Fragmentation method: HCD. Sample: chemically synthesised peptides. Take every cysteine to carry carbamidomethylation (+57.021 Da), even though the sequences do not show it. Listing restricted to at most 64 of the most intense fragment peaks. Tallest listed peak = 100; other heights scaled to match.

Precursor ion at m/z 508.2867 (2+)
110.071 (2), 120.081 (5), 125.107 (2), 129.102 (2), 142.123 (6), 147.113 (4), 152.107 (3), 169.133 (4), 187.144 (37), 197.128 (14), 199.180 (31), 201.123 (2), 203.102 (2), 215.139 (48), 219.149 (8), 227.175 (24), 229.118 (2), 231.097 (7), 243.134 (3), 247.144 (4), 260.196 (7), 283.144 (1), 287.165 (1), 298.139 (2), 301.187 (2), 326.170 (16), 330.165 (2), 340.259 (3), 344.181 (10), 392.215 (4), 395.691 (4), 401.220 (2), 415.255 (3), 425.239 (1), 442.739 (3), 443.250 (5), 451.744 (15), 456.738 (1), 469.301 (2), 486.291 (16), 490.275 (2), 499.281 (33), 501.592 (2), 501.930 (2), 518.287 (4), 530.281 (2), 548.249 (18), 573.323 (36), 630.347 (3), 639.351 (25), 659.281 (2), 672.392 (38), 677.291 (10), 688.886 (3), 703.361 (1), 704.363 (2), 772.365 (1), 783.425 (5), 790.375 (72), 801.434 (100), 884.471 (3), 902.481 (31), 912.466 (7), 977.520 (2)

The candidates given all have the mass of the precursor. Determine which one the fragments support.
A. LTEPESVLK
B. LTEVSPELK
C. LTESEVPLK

Option: B; peptide: LTEVSPELK. Ion matches (b and y): 9 for A, 14 for B and 9 for C.

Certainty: 0.99
Peak identities: 129.102: y1-H2O, 147.113: y1, 187.144: a2, 197.128: b2-H2O, 201.123: int(EV-CO), 203.102: int(TE-CO), 215.139: b2, 229.118: int(EV), 231.097: int(TE), 243.134: int(EL), 260.196: y2, 287.165: y5^2+, 326.170: b3-H2O, 330.165: int(TEV), 344.181: b3, 392.215: y7-H2O^2+, 401.220: y7^2+, 415.255: a4, 425.239: b4-H2O, 442.739: y8-H2O^2+, 443.250: b4, 451.744: y8^2+, 486.291: y4, 499.281: prec-H2O^2+, 530.281: b5, 573.323: y5, 672.392: y6, 783.425: y7-H2O, 801.434: y7, 884.471: y8-H2O, 902.481: y8